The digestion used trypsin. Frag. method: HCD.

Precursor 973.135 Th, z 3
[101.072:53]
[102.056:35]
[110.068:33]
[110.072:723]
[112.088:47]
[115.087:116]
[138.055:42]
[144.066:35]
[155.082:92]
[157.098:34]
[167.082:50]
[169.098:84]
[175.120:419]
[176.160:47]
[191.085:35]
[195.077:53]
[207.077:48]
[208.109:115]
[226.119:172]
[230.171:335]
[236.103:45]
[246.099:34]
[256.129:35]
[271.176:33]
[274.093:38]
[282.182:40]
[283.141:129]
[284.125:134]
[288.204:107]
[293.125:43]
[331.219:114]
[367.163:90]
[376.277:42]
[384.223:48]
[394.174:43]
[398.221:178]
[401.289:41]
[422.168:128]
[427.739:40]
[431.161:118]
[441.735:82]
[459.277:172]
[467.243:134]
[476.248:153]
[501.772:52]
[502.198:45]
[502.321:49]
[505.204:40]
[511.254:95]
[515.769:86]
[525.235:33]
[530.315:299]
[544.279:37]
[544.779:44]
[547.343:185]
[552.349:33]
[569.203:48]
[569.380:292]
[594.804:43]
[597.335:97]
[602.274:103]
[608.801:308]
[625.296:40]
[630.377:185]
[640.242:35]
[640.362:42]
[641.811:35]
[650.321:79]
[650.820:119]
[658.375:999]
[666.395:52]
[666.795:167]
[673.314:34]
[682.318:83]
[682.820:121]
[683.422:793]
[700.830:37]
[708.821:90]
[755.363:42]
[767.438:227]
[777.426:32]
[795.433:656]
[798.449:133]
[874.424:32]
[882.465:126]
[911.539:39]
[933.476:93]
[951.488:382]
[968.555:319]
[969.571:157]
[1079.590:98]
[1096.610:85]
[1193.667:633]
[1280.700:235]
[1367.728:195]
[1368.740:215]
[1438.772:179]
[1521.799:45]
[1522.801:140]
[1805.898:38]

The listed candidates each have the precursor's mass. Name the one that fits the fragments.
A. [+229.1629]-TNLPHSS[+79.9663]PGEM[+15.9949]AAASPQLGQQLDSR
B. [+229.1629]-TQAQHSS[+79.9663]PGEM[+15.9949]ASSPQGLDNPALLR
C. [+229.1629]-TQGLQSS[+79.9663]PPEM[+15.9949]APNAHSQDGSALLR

B - [+229.1629]-TQAQHSS[+79.9663]PGEM[+15.9949]ASSPQGLDNPALLR.

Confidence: firm
Matched peaks: 101.072 (Q immonium), 102.056 (E immonium), 110.072 (H immonium), 112.088 (R-NH3 immonium), 155.082 (internal PG), 169.098 (internal PA), 175.120 (y1), 226.119 (internal PQ), 230.171 (cleaved tag), 271.176 (y2-NH3), 282.182 (internal PAL), 283.141 (internal PQG), 284.125 (internal PGE), 288.204 (y2), 331.219 (b1), 398.221 (b5(2+)), 401.289 (y3), 431.161 (internal PGEM[+15.9949]), 441.735 (b6(2+)), 459.277 (b2), 476.248 (b7-H3PO4(2+)), 502.198 (internal PGEM[+15.9949]A), 502.321 (a3), 511.254 (internal PQGLD), 525.235 (b7(2+)), 530.315 (b3), 552.349 (y5-NH3), 569.380 (y5), 597.335 (y11(2+)), 602.274 (b9(2+)), 625.296 (internal PQGLDN), 630.377 (a4), 640.362 (b4-H2O), 658.375 (b4), 666.395 (y6-NH3), 666.795 (b10(2+)), 683.422 (y6), 767.438 (a5), 777.426 (b5-H2O), 795.433 (b5), 798.449 (y7), 882.465 (b6), 911.539 (y8), 951.488 (b7-H3PO4), 968.555 (y9), 1079.590 (y10-NH3), 1096.610 (y10), 1193.667 (y11), 1280.700 (y12), 1367.728 (y13), 1368.740 (y13 isotope), 1438.772 (y14), 1521.799 (y15-CH4SO)